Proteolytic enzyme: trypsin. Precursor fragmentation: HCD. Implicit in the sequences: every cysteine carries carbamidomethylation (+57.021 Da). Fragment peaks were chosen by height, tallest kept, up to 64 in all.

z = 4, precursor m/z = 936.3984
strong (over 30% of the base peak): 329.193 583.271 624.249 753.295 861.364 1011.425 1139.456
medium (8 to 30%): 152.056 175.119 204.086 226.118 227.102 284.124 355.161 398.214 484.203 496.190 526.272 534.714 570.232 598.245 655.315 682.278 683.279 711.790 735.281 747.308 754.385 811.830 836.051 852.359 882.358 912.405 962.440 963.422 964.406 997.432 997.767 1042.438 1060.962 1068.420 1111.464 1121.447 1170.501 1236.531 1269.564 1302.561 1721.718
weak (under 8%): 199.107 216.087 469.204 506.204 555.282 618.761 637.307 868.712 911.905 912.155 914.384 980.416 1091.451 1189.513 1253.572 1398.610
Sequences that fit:
1. GAHGETEAEEGAPEGAEVPQGGEETSGAQQVEGAS[+79.9663]PGR [0.99]
Precursor mass error: -0.5 ppm
Share of listed intensity explained: 86%
Observed mass: 3741.564 Da
Order not shown by the fragments: G1-E7, A8-E9, P19-Q29, G33-A34, P36-G37
Fragment matches: 1139.46 [b12]; 861.36 [b18^2]; 1011.43 [y20^2]; 329.19 [y3]; 624.25 [y6]; 753.30 [y7]; 583.27 [int PEGAEV]; 570.23 [b12^2]; 496.19 [y4]; 811.83 [b17^2]; 484.20 [int PEGAE]; 852.36 [y8]; 526.27 [y6-H3PO4]; 1302.56 [y26^2]; 655.32 [y7-H3PO4]; 284.12 [int PEG]; 534.71 [b11^2]; 1068.42 [b11]; 962.44 [y20-H3PO4^2]; 882.36 [b9]; 227.10 [int PE]; 226.12 [int PQ]; 1721.72 [b18]; 754.39 [y8-H3PO4]; 747.31 [b16^2]; 735.28 [y7-H2O]; 355.16 [int EGAP]; 175.12 [y1]; 912.41 [precursor-H3PO4^4 13C2]; 683.28 [b14^2]; 682.28 [b7]; 398.21 [y4-H3PO4]; 711.79 [b15^2]; 1060.96 [y21^2]; 1121.45 [b12-H2O]; 1111.46 [a12]; 598.25 [int PQGGEE]; 199.11 [int PE-CO]; 980.42 [y9]; 469.20 [int PQGGE]; 618.76 [b13^2]; 911.91 [precursor-H3PO4^4]; 1091.45 [y10-NH3]; 1253.57 [y26-H3PO4^2]; 912.16 [precursor-H3PO4^4 13C]; 506.20 [b10^2]; 1189.51 [y24^2]